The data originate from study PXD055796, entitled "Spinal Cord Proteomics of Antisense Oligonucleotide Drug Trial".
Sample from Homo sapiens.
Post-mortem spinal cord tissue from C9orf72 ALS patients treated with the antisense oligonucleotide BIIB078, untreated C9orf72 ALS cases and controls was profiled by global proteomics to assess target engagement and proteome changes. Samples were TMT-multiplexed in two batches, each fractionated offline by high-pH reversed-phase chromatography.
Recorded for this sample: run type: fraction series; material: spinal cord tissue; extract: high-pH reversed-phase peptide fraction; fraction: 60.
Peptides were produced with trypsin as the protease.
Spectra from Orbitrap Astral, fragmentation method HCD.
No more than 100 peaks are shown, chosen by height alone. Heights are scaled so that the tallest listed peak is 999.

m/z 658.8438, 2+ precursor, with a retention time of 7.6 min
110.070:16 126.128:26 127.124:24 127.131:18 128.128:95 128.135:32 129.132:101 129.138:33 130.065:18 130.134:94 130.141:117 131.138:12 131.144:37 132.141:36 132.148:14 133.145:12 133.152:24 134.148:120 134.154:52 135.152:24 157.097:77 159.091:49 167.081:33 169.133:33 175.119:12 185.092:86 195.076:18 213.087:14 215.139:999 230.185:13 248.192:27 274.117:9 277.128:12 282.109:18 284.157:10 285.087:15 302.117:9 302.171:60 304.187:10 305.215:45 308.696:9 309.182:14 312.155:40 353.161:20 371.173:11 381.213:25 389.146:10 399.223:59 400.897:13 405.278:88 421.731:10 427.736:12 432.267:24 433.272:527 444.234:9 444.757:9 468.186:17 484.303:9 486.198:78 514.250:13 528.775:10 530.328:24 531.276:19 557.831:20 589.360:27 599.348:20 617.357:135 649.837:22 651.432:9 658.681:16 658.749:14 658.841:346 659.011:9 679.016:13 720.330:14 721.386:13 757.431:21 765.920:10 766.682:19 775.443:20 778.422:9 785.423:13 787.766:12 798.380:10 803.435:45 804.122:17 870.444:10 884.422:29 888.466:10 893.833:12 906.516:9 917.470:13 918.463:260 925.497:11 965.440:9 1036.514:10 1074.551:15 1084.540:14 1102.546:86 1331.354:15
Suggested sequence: [TMTpro]-QPSWDPSPV
ID confidence: 99%
Formula: C54[13C]7H90N12[15N]2O18
Share of listed intensity explained: 85%
Backbone bonds with an ion: 7 of 8
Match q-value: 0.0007
Source protein: Reticulon-4 (RTN4, Q9NQC3)
Position in protein: 105-113
Protein's organism: Homo sapiens
Ions assigned: 126.128 = reporter; 127.124 = reporter; 127.131 = reporter; 128.128 = reporter; 128.135 = reporter; 129.132 = reporter; 129.138 = reporter; 130.134 = reporter; 130.141 = reporter; 131.138 = reporter; 131.144 = reporter; 132.141 = reporter; 132.148 = reporter; 133.145 = reporter; 133.152 = reporter; 134.148 = reporter; 134.154 = reporter; 135.152 = reporter; 157.097 = int PS-CO; 159.091 = W immonium; 167.081 = int PS-H2O; 185.092 = int PS; 213.087 = int DP; 215.139 = y2; 274.117 = int SW; 284.157 = y3-H2O; 302.171 = y3; 305.215 = intact tag; 353.161 = int PSW-H2O; 371.173 = int PSW; 381.213 = y4-H2O; 389.146 = int SWD; 399.223 = y4; 405.278 = a1; 433.272 = b1; 486.198 = int PSWD; 514.250 = y5; 530.328 = b2; 589.360 = a3; 599.348 = b3-H2O; 617.357 = b3; 649.837 = prec-H2O++; 658.841 = prec++; 775.443 = a4; 785.423 = b4-H2O; 803.435 = b4; 884.422 = y8; 918.463 = b5; 1074.551 = a7; 1084.540 = b7-H2O; 1102.546 = b7